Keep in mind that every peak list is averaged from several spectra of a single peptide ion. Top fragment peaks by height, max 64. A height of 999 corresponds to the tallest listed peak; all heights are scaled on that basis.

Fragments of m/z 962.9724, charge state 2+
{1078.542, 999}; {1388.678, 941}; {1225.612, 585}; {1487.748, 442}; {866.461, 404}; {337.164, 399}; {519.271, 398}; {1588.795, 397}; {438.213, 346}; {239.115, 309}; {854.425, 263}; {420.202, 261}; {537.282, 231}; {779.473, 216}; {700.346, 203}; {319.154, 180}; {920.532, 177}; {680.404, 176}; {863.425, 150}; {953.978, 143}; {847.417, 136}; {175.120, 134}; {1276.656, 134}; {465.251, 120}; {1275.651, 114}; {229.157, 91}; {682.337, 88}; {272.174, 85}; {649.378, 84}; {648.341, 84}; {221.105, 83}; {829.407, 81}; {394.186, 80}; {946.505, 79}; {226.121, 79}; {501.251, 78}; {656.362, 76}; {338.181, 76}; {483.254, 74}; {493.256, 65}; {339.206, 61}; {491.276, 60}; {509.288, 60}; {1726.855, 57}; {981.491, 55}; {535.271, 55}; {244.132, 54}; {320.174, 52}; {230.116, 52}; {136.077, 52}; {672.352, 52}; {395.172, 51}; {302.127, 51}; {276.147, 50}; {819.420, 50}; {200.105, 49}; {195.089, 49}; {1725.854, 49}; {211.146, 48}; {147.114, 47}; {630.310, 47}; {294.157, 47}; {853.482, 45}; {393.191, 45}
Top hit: AQHTVYFPDAFLTQMR (firm)
PTMs: none
Molecular formula: C88H129N23O24S
Theoretical neutral mass: 1923.9302 Da
Matched intensity: 77%
Cleavages seen: 10 of 15
From protein: Ribosomal RNA small subunit methyltransferase F (rsmF, P76273)
Residues: 2-17
Species: Escherichia coli
Identified fragments: 136.077 imm Y, 175.120 y1, 200.105 b2, 221.105 int HT-H2O, 230.116 int TQ, 239.115 int HT, 319.154 b3-H2O, 320.174 int HTV-H2O, 337.164 b3, 338.181 int HTV, 420.202 b4-H2O, 438.213 b4, 501.251 int HTVY, 509.288 a5, 519.271 b5-H2O, 535.271 y4, 537.282 b5, 672.352 a6, 682.337 b6-H2O, 700.346 b6, 819.420 a7, 829.407 b7-H2O, 847.417 b7, 854.425 y14-H2O^2+, 863.425 y14^2+, 866.461 y7, 953.978 precursor-H2O^2+, 981.491 y8, 1078.542 y9, 1225.612 y10, 1388.678 y11, 1487.748 y12, 1588.795 y13, 1725.854 y14, 1726.855 y14 isotope

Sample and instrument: Sample: Escherichia coli. Fragmented by HCD.